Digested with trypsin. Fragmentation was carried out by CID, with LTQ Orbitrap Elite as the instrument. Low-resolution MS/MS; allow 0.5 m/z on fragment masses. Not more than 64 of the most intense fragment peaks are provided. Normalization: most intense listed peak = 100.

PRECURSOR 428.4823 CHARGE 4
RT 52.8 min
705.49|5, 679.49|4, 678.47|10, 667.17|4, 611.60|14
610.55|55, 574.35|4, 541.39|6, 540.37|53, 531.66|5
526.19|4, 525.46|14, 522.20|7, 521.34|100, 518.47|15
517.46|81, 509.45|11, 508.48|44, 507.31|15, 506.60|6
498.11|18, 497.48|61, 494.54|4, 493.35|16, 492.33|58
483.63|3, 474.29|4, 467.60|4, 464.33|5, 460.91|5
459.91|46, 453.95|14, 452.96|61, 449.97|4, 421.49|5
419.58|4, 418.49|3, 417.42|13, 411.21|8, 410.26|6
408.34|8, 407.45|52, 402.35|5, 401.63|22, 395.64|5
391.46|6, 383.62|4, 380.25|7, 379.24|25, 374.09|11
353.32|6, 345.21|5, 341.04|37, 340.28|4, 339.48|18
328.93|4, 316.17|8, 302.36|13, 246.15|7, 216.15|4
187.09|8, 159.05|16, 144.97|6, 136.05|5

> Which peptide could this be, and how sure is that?
HGLALWEAKMAEKAR
Reliability: high

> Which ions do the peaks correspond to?
159.05 W immonium | 246.15 y2+ | 302.36 y8+++ | 379.24 b4+ | 380.25 b4+ M+1 | 407.45 y10+++ | 417.42 y7++ | 452.96 y8++ | 474.29 b5-H2O+ | 492.33 b5+ | 493.35 b5+ M+1 | 517.46 y9++ | 525.46 y14+++ | 574.35 y5+ | 610.55 y10++ | 678.47 b6+ | 679.49 b6+ M+1 | 705.49 y6+